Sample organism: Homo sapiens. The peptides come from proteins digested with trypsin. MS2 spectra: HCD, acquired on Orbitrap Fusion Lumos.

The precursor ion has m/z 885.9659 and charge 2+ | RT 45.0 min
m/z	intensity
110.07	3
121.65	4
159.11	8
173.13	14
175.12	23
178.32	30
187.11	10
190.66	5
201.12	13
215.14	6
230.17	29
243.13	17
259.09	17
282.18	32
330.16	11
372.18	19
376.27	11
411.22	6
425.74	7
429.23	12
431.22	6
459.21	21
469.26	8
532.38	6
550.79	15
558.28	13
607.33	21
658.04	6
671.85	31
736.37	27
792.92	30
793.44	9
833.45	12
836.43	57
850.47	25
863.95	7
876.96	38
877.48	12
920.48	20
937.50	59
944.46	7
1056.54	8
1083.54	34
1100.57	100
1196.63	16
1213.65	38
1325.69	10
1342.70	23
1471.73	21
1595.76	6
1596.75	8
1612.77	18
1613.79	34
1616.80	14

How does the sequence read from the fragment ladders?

For the precursor at m/z 885.9659 in charge state 2+, the neutral mass is 1769.917 Da.

y ladder, starting at 19.018 for water plus a proton, read from the C-terminus:
y1 175.12: +156.10 = R
y? 793.44: +618.32 = a stretch that the mass alone does not identify
y? 850.47: +57.03 = G
y? 937.50: +87.03 = S
y? 1100.57: +163.07 = Y
y? 1213.65: +113.08 = L/I
y? 1342.70: +129.05 = E
y? 1471.73: +129.03 = E
From the last y ion to the intact peptide (MH+): 299.19 = a stretch that the mass alone does not identify

b series read N-terminus first; origin at a proton (1.007):
b2 187.11: +186.10 = a gap (could be S + V, in either order)
b4 429.23: +242.12 = a gap (could be E + L/I, or N + Q, in either order)
b5 558.28: +129.05 = E

b 187.11 plus y 1471.73 differs from the neutral mass plus two protons by 113.09 = L/I

That gives <186.10>LEELYSG<618.32>R; these steps do not settle the rest. Each L may be isoleucine.

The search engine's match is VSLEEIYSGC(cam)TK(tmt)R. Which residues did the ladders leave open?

The gap of 186.10 is VS, calculated 186.100.
The gap of 618.32 is C(cam)TK(tmt), calculated 618.336.
Peptide mass: 1769.918 Da (calculated).

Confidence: 0.99
Identified fragments:
a2	159.11
internal SL-28	173.13
y1	175.12
b2	187.11
internal SL	201.12
internal LE-28	215.14
whole tag	230.17
internal LE	243.13
internal EE	259.09
b3-18	282.18
internal SLE	330.16
internal LEE	372.18
b4-18	411.22
b4	429.23
internal SLEE	459.21
y6^2+	469.26
y7^2+	550.79
b5	558.28
y8^2+	607.33
y9^2+	671.85
y10^2+	736.37
y11^2+	792.92
y4	793.44
y5-17	833.45
y12^2+	836.43
y5	850.47
parent-18^2+	876.96
y6-17	920.48
y6	937.50
y7-17	1083.54
y7	1100.57
y8-17	1196.63
y8	1213.65
y9	1342.70
y10	1471.73